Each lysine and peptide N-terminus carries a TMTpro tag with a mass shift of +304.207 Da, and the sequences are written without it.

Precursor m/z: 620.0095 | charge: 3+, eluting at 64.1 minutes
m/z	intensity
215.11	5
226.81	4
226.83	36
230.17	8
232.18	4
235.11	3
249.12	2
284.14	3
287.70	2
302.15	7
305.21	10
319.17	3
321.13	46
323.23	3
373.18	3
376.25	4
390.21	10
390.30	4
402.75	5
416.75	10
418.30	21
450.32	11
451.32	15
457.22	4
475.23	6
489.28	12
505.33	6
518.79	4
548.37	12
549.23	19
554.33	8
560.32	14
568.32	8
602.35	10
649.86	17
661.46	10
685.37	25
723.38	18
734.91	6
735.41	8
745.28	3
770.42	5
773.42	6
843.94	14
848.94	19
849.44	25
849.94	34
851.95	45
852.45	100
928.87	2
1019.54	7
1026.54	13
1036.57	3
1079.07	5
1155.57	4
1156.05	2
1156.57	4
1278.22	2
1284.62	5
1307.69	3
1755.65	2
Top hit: LREEFGVYAVASGR (firm, 99%)
Precursor error: -0.1 ppm | Matched intensity: 32% | Bonds covered: 10 of 13 | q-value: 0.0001 | Precursor neutral mass: 1857.007 Da | Residues whose order the peaks leave open: F5-G6, S12-R14
Fragment assignments:
319.17	y3
390.21	y4
489.28	y5
560.32	y6
723.38	y7
1026.54	y10
1155.57	y11
1284.62	y12
418.30	b1
287.70	b2++
416.75	b4++
1036.57	b6
518.79	b6++
568.32	b7++
649.86	b8++
685.37	b9++
734.91	b10++
770.42	b11++
215.11	y2-NH3
302.15	y3-NH3
373.18	y4-NH3
1019.54	b6-NH3
390.30	a1
305.21	cleaved tag
735.41	b10++ isotope
1156.57	y11 isotope

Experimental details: Protein cleavage by trypsin. Spectra were acquired on Orbitrap Fusion Lumos.